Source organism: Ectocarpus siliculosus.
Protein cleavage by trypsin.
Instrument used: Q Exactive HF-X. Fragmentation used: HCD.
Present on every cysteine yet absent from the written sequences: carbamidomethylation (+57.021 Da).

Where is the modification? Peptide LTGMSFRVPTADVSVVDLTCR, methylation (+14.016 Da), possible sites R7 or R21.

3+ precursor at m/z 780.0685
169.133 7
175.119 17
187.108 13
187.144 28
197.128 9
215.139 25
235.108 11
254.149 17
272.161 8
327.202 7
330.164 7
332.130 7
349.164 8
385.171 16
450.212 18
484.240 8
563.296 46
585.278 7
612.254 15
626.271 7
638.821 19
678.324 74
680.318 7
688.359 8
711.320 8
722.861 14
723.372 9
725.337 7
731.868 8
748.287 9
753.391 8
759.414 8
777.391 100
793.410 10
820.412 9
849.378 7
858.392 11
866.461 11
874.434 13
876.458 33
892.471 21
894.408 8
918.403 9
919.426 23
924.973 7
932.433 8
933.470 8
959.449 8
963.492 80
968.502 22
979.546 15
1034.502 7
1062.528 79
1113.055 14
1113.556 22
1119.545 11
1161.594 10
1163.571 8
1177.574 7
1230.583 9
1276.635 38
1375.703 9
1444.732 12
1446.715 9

With the modification at R21, the peptide reads LTGMSFRVPTADVSVVDLTCR[Methyl]. On the basis of y5 at 678.324, y6 at 777.391 and y8 at 963.492, the site that fits is R21, not R7.

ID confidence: 99%
Fragment annotation:
* 349.164 = y2
* 450.212 = y3
* 563.296 = y4
* 678.324 = y5
* 777.391 = y6
* 876.458 = y7
* 963.492 = y8
* 1177.574 = y10
* 1446.715 = y13
* 924.973 = y16++
* 968.502 = y17++
* 1062.528 = y19++
* 1113.055 = y20++
* 215.139 = b2
* 272.161 = b3
* 793.410 = b7
* 892.471 = b8
* 1161.594 = b11
* 1276.635 = b12
* 638.821 = b12++
* 1375.703 = b13
* 688.359 = b13++
* 731.868 = b14++
* 197.128 = b2-H2O
* 254.149 = b3-H2O
* 1444.732 = b14-H2O
* 722.861 = b14-H2O++
* 187.144 = a2
* 187.108 = int(VS)
* 235.108 = int(SF)
* 330.164 = int(DLT)
* 385.171 = int(PTAD)
* 484.240 = int(PTADV)
* 1113.556 = y20++ 13C